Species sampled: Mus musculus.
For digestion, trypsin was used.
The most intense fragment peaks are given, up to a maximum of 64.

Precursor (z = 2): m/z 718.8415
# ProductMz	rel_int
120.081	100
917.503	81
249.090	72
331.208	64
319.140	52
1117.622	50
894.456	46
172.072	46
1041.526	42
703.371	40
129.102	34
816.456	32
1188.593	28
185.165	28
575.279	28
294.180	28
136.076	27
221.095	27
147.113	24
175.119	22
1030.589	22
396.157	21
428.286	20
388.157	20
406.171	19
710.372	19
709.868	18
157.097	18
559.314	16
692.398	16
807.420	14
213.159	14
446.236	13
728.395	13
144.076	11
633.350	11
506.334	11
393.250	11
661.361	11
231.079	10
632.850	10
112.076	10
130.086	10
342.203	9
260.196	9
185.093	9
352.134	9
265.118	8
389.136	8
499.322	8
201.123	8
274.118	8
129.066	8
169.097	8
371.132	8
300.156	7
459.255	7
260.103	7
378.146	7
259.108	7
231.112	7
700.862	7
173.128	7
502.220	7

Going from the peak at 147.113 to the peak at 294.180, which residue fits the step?
The gap comes to 147.067. The residue that fits is phenylalanine (F), residue mass 147.068.

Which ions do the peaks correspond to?
147.113,y1 +K
294.180,y2 +F
393.250,y3 +V
506.334,y4 +L
692.398,y6 +GE
807.420,y7 +D
894.456,y8 +S
1041.526,y9 +F
1188.593,y10 +F
249.090,b2 +M(ox)T
396.157,b3 +F
129.102,y1-H2O
130.086,y1-NH3
185.093,b2-CH4SO
231.079,b2-H2O
378.146,b3-H2O
221.095,a2
300.156,int GEL
342.203,int ELV
120.081,immonium F

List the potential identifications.
M(ox)TFFSDGELVFK (confidence 99%)

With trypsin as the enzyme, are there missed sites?
Zero missed sites.

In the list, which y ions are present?
y1, y2, y3, y4, y6, y7, y8, y9 and y10.

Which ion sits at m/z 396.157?
Identity of m/z 396.157: b3 - the first 3 residues (MTF), charge 1+.

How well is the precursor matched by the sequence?
The calculated m/z comes out at 718.8420, for an error of -0.6 ppm.